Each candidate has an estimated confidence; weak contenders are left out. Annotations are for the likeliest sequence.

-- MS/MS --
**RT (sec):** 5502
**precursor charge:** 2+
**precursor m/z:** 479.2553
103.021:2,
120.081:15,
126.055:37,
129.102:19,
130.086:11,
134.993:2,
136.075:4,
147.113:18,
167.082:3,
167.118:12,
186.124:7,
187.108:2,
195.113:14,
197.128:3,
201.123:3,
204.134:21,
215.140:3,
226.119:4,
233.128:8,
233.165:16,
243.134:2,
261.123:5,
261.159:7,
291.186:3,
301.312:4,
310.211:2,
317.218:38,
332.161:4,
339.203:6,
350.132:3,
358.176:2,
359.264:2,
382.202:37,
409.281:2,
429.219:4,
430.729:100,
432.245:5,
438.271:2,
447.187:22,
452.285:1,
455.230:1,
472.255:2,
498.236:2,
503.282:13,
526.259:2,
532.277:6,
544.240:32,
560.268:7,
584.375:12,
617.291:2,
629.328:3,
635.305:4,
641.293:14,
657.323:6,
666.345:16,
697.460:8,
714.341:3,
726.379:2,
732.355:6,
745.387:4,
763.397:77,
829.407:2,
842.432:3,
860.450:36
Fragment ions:
| m/z | ion |
|---|---|
| 147.113 | y1 |
| 204.134 | y2 |
| 317.218 | y3 |
| 432.245 | y4 |
| 503.282 | y5 |
| 666.345 | y6 |
| 763.397 | y7 |
| 382.202 | y7^2+ |
| 860.450 | y8 |
| 430.729 | y8^2+ |
| 195.113 | b2 |
| 455.230 | b4 |
| 641.293 | b6 |
| 129.102 | y1-H2O |
| 130.086 | y1-NH3 |
| 186.124 | y2-H2O |
| 187.108 | y2-NH3 |
| 745.387 | y7-H2O |
| 167.118 | a2 |
| 233.128 | internal PY-CO |
| 261.123 | internal PY |
| 332.161 | internal PYA |
| 350.132 | internal YAD |
| 358.176 | internal PPY |
| 447.187 | internal PYAD |
| 544.240 | internal PPYAD |
| 560.268 | internal PYADL |
| 617.291 | internal PYADLG |
| 657.323 | internal PPYADL |
| 136.075 | imm Y |
Best hit: PPPYADLGK
Match probability: 99%
PTMs: none | Formula: C45H68N10O13 | Theoretical neutral mass: 956.4967 Da | Precursor error: -0.7 ppm | Intensity explained: 75% | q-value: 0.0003 | Protein match: Non-selective voltage-gated ion channel VDAC2 (Vdac2, Q60930) | Taxon: Mus musculus | Peptide ends: one end was not made by the enzyme

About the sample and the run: The origin of the sample is Mus musculus. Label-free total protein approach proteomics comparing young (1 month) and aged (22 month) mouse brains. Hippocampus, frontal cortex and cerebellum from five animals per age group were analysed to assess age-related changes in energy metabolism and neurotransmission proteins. Conditions of this sample: strain: C57BL/10J; extract: SDS lysate, MED FASP LysC and trypsin digest. Enzymatic digestion was performed using trypsin. The measurements used Q Exactive HF as the mass spectrometer and HCD for fragmentation.